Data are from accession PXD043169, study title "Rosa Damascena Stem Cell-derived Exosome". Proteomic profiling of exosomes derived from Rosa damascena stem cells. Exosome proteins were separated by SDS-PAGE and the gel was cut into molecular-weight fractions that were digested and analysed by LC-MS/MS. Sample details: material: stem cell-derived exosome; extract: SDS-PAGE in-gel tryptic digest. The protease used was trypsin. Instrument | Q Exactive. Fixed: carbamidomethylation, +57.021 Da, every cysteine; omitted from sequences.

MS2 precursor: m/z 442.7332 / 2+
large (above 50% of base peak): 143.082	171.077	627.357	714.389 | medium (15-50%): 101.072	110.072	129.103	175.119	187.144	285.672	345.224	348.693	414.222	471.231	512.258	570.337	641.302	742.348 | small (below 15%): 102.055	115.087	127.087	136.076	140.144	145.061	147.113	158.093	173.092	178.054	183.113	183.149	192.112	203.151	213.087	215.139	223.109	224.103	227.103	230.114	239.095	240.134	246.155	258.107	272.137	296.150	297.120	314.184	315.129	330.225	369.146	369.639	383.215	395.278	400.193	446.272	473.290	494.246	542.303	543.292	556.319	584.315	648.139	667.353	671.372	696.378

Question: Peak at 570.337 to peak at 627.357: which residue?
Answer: The distance between the peaks is 57.020, which fits the residue mass of glycine (G), 57.021.

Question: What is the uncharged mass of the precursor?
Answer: Neutral mass: 883.452 Da; formula: (m/z − 1.00728) × 2.

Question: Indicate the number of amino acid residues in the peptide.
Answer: The peptide has 9 residues.

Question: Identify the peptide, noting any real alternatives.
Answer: AGEGPQGLR (prob. 0.98)

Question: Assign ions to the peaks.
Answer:
* 627.357 = y6
* 570.337 = y5
* 175.119 = y1
* 285.672 = y5^2
* 345.224 = y3
* 101.072 = a2
* 102.055 = imm. E
* 258.107 = b3
* 297.120 = b4-H2O
* 230.114 = a3
* 314.184 = y6^2
* 158.093 = y1-NH3
* 315.129 = b4

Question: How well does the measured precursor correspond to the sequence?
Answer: Calc. m/z 442.7329, error +0.8 ppm.

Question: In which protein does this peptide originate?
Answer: Putative P-loop containing nucleoside triphosphate hydrolase, leucine-rich repeat domain, L (RchiOBHm_Chr2g0116691, A0A2P6RRF7, Rosa chinensis), residues 409 to 417.